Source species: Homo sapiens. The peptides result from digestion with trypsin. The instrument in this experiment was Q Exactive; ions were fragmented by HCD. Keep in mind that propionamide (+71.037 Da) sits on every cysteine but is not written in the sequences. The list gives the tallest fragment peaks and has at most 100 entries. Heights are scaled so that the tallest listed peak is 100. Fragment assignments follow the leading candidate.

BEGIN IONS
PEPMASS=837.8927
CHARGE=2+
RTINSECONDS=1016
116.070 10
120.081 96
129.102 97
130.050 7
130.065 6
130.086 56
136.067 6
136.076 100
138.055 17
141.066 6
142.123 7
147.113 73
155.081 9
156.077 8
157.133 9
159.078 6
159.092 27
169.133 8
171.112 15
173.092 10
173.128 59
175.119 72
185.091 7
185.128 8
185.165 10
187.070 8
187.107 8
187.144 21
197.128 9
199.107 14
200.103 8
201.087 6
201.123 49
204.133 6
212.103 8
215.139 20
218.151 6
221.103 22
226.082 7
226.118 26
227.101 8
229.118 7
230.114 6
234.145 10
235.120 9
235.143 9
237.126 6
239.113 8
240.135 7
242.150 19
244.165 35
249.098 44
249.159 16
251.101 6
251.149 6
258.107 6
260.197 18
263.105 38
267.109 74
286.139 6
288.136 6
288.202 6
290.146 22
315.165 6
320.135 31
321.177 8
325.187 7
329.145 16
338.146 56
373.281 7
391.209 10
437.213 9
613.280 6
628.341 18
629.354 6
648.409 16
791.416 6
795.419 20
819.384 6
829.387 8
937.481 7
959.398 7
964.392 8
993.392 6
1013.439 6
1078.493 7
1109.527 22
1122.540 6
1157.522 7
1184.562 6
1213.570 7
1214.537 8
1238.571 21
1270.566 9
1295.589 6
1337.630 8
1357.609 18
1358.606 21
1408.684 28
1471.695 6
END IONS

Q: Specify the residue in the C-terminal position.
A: Residue: lysine (K).

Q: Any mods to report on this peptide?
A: The answer is no.

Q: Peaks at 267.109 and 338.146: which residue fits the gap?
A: The match is alanine (A): gap 71.037, residue mass 71.037.

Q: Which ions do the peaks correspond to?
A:
- 147.113: y1 +K
- 260.197: y2 +L
- 373.281: y3 +L
- 648.409: y5 +FQ
- 937.481: y7 +CD
- 1109.527: y9 +GD
- 1238.571: y10 +E
- 1337.630: y11 +V
- 1408.684: y12 +A
- 267.109: b2 +EH
- 338.146: b3 +A
- 437.213: b4 +V
- 129.102: y1-H2O
- 130.086: y1-NH3
- 249.098: b2-H2O
- 320.135: b3-H2O
- 239.113: a2
- 829.387: prec-NH3++
- 286.139: int VEG
- 120.081: imm(F)

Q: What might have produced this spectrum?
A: EHAVEGDCDFQLLK
Posterior probability: 99%
Other candidates: none

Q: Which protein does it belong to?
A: Alpha-2-HS-glycoprotein (AHSG, P02765), residues 107 to 120.